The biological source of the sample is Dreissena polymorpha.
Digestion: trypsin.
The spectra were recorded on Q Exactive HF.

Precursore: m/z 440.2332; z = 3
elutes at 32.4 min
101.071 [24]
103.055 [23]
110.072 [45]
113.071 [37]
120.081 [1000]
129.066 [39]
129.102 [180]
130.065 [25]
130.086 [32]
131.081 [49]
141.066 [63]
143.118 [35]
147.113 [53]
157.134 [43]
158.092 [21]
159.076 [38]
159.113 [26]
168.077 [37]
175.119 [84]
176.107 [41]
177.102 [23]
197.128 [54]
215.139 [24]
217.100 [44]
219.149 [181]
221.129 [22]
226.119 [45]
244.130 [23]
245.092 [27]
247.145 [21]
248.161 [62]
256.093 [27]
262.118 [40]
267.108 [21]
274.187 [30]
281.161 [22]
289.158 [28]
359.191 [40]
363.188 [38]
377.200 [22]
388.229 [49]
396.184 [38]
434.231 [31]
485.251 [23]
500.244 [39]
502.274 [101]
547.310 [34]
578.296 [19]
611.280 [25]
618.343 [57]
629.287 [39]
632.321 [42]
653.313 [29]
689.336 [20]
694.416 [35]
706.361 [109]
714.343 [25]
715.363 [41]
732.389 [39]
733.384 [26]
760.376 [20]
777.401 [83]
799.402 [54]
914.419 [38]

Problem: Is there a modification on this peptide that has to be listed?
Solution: Nope.

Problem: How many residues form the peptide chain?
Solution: The peptide is 12 residues long.

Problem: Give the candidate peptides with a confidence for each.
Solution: QGLDKAGFNNVR (confidence 99%)

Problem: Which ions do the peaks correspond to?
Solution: {"y1": 175.119, "y2": 274.187, "y3": 388.229, "y4": 502.274, "y6": 706.361, "y7": 777.401, "y4-17": 485.251, "y5-17": 632.321, "y6-17": 689.336, "y7-17": 760.376, "b2-18": 168.077, "b3-18": 281.161, "b4-18": 396.184, "b8-18": 799.402, "a1": 101.071, "a2": 158.092, "p-18^3": 434.231, "internal AG": 129.066, "internal DK": 244.130, "internal FN": 262.118, "Imm-F": 120.081}
Looks chimeric with: FVGTDGIEHTDK [z=3] - y1 147.113, b2 247.145, y3 363.188, y4 500.244, y5 629.287, y8 914.419